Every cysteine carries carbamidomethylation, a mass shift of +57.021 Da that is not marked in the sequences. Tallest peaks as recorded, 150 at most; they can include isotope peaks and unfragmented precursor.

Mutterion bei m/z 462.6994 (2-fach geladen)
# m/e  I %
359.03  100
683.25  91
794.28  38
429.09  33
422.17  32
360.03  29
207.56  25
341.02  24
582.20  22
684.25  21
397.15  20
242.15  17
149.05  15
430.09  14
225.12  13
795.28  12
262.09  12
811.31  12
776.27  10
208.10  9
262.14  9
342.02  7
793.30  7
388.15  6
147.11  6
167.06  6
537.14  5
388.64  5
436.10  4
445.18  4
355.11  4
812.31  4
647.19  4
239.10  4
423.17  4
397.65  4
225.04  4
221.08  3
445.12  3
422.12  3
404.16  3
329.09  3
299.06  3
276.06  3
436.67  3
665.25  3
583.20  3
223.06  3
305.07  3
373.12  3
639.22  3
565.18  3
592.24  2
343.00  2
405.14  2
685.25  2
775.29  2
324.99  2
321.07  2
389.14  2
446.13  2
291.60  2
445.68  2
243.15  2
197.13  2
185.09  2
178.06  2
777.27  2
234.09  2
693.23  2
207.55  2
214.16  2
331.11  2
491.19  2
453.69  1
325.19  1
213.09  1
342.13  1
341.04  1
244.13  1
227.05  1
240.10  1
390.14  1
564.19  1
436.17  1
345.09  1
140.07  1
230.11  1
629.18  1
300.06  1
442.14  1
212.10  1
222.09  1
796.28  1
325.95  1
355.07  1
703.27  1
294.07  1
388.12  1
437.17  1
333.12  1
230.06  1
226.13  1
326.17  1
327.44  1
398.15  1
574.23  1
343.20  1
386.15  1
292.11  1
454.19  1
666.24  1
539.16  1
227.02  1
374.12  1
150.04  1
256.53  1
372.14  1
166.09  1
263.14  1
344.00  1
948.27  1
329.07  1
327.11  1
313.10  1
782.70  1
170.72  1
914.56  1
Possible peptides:
#1 LQTCCDK | 0.99
Modified residues: only the fixed ones; Calculated mass: 923.3841 Da; Explained intensity: 49%; Cleavages seen: 6 of 6; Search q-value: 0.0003; Protein match: Albumin (Alb, P07724); Stretches of unproven order: none
What each peak is:
683.25	y5
794.28	y6-NH3
422.17	y3
582.20	y4
684.25	y5 isotope
397.15	y6-H2O^2+
242.15	b2
225.12	b2-NH3
795.28	y6-NH3 isotope
262.09	internal-TC
811.31	y6
262.14	y2
793.30	y6-H2O
147.11	y1
537.14	internal-TCCD
436.10	internal-CCD
812.31	y6 isotope
423.17	y3 isotope
397.65	y6-H2O^2+ isotope
404.16	y3-H2O
276.06	internal-CD
583.20	y4 isotope
565.18	y4-NH3
405.14	y3-NH3
685.25	y5 2nd isotope
321.07	internal-CC
291.60	y4^2+
243.15	b2 isotope
234.09	internal-TC-CO
214.16	a2
453.69	prec-H2O^2+
325.19	b3-H2O
342.13	y5^2+
244.13	y2-H2O
390.14	internal-QTC
564.19	y4-H2O
230.11	internal-QT
212.10	internal-QT-H2O
796.28	y6-NH3 2nd isotope
333.12	y5-H2O^2+
226.13	b2-NH3 isotope
326.17	b3-NH3
343.20	b3
292.11	y4^2+ isotope
454.19	prec-H2O^2+ isotope
372.14	internal-QTC-H2O
263.14	y2 isotope

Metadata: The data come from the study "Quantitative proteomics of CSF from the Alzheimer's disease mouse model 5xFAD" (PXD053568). The sample is from Mus musculus. Sample details: material: cerebrospinal fluid. The protease here was trypsin. MS2 spectra: HCD, acquired on Q Exactive HF.